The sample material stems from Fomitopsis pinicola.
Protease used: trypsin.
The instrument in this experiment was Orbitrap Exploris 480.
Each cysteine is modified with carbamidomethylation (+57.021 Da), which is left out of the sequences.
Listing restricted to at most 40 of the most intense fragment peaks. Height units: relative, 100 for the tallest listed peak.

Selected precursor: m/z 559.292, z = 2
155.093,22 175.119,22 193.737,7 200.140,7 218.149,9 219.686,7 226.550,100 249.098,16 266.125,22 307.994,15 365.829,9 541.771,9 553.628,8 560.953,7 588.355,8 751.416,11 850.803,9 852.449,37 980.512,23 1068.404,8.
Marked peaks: 175.119 -> y1, 249.098 -> b2-17, 266.125 -> b2, 588.355 -> y5, 751.416 -> y6, 852.449 -> y7, 980.512 -> y8
Best hit: HQTYVNVTR
Estimated probability: 0.99
Competing matches: none
Modified residues: none
Molecular formula: C48H76N16O15
Theoretical neutral mass: 1116.5676 Da
Matched intensity: 39%
Bond coverage: 5 of 8